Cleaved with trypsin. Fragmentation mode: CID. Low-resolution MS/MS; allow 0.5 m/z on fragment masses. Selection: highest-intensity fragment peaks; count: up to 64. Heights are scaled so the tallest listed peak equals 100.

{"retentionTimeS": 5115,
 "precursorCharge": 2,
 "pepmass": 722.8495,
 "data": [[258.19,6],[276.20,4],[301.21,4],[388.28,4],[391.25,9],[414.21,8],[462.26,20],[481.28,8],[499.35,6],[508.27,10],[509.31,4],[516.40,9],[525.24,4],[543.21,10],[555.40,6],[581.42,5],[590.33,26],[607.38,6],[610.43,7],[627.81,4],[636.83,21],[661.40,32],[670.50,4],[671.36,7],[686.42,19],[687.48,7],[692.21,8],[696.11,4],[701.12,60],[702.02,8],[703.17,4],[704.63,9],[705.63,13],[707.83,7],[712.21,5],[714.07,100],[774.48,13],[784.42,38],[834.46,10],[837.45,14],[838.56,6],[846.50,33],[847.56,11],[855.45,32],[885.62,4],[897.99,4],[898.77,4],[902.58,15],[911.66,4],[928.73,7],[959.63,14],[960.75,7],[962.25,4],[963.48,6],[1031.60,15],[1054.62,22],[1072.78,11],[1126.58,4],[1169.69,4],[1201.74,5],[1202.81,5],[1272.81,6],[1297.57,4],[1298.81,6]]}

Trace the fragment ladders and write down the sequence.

Taking the precursor at m/z 722.8495 with its charge of 2+, we get a neutral mass of 1443.684 Da.

Starting from water plus a proton (19.018), the y series reads from the C-terminus:
y2 276.20: +257.18 = tentatively A + W, or C(+57.02) + P, or E + K/Q, or R + T, order unknown
y3 391.25: +115.05 = D
y4 462.26: +71.01 = A
y5 590.33: +128.07 = K/Q
y6 661.40: +71.07 = A
y7 774.48: +113.08 = L/I
y8 902.58: +128.10 = K/Q
y9 1031.60: +129.02 = E
y11 1272.81: +241.21 = tentatively K/Q + L/I, order unknown
Between the last y ion and the whole peptide (MH+): 171.88 = tentatively A + T, or D + G, order unknown

Take a proton (1.007) as the start and read the b series from the N-terminus:
b2 301.21: +300.20 = tentatively H + Y, or N + W, order unknown
b3 414.21: +113.00 = L/I
b4 543.21: +129.00 = E
b5 671.36: +128.15 = K/Q
b6 784.42: +113.06 = L/I
b7 855.45: +71.03 = A
b9 1054.62: +199.17 = tentatively A + K/Q, order unknown
b10 1169.69: +115.07 = D
From the final b ion to the whole peptide (MH+ minus water): 256.99 = tentatively A + W, or C(+57.02) + P, or E + K/Q, or R + T, order unknown

From b 301.21, y 1272.81 and the neutral mass: 128.32 = K/Q

Putting the steps together: <gap 171.88>(K/Q)LE(K/Q)LA(K/Q)AD<gap 257.18>. This is not a full sequence. L is written for L/I.

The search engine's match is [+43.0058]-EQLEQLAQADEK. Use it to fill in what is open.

171.88: [+43.0058]-E, 172.048 by calculation
257.18: EK, 257.138 by calculation
Total: 1443.684 Da calculated, 1443.684 Da from the precursor.

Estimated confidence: 0.90
Ions assigned: 276.20 y2, 391.25 y3, 462.26 y4, 590.33 y5, 661.40 y6, 774.48 y7, 902.58 y8, 1031.60 y9, 516.40 y9(2+), 1272.81 y11, 636.83 y11(2+), 301.21 b2, 414.21 b3, 543.21 b4, 671.36 b5, 784.42 b6, 855.45 b7, 1054.62 b9, 1169.69 b10, 258.19 y2-H2O, 1126.58 y10-H2O, 525.24 b4-H2O, 837.45 b7-H2O, 714.07 prec-H2O(2+)